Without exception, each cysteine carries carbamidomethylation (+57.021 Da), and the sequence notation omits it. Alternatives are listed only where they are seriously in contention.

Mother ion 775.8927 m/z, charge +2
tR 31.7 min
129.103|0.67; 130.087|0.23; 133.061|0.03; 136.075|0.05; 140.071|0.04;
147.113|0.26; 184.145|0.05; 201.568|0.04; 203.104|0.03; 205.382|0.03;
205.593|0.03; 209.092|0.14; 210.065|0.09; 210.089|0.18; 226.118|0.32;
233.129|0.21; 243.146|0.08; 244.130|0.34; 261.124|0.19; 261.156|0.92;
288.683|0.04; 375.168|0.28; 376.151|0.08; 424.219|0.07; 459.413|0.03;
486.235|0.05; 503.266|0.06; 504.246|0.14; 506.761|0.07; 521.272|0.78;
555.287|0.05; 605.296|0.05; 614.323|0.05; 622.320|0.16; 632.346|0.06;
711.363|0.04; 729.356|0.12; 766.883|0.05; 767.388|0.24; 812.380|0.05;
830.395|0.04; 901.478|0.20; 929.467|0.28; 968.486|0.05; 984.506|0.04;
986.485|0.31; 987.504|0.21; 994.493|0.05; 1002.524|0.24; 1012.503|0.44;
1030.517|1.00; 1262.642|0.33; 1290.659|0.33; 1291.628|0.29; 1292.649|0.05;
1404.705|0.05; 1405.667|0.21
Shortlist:
#1 ETGGLRDTVTPYNK [confident, 99%]
Modifications: none
Theoretical neutral mass: 1549.7736 Da
Intensity explained: 71%
Bonds covered: 10 of 13
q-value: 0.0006
Taxon: Clostridioides difficile
Peak annotations:
129.103 y_1-H2O
130.087 y_1-NH3
136.075 Imm-Y
147.113 y_1
203.104 a_2
233.129 internal PY-CO
243.146 y_2-H2O
244.130 y_2-NH3
261.124 internal PY
261.156 y_2
375.168 internal PYN
424.219 y_3
504.246 y_4-NH3
506.761 b_10-H2O^2
521.272 y_4
555.287 b_11-H2O^2
605.296 y_5-NH3
614.323 b_6
622.320 y_5
632.346 y_11^2
711.363 y_13^2
729.356 b_7
766.883 p-H2O^2
767.388 p-NH3^2
812.380 b_8-H2O
830.395 b_8
901.478 a_9
929.467 b_9
1002.524 a_10
1012.503 b_10-H2O
1030.517 b_10
1404.705 y_13-NH3

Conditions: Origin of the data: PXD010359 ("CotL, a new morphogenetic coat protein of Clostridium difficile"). The sample material stems from Clostridioides difficile 630. Conditions of this sample: strain: 630; material: spores; extract: total spore proteins, urea 8 M. Digestion enzyme: trypsin. Instrument = Q Exactive HF; fragmentation = HCD.